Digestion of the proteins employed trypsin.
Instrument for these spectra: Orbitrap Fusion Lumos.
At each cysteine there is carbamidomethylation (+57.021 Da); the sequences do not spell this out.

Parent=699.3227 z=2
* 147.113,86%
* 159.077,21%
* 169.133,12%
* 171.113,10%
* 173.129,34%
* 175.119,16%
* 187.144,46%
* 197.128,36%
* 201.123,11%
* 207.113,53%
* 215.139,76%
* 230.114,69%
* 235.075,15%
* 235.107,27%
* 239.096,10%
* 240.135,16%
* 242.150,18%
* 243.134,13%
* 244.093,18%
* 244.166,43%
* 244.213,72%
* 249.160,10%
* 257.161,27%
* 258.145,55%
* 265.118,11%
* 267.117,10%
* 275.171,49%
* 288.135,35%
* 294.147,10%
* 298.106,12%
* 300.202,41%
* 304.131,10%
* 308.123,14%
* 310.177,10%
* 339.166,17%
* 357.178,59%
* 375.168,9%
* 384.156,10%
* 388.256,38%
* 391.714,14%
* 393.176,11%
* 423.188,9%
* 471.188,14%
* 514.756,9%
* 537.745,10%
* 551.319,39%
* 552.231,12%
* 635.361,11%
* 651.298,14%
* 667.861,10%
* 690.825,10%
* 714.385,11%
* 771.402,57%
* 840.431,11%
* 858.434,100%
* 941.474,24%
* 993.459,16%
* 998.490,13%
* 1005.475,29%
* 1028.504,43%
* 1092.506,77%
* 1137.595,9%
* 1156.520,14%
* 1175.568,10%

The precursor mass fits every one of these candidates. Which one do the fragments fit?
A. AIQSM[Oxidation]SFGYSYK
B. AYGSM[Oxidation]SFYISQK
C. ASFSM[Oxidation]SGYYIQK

C. Matched b and y ions stand at 2 for A, 3 for B and 11 for C.

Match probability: 0.99
Marked peaks: 147.11 y1; 159.08 b2; 257.16 y2-H2O; 258.15 y2-NH3; 275.17 y2; 288.14 b3-H2O; 308.12 internal SGY; 375.17 b4-H2O; 384.16 internal GYY; 388.26 y3; 393.18 b4; 471.19 internal SGYY; 537.75 y9-H2O(2+); 551.32 y4; 714.39 y5; 771.40 y6; 840.43 y7-H2O; 858.43 y7; 941.47 y8-CH4SO; 1005.48 y8; 1028.50 y9-CH4SO; 1092.51 y9; 1175.57 y10-CH4SO
Probable second peptide in the scan: EIYDQVVEEM[Oxidation]K, charge 2, m/z 699.83; its peaks: 243.13 b2; 294.15 y2; 423.19 y3; 552.23 y4; 651.30 y5; 993.46 y8; 1156.52 y9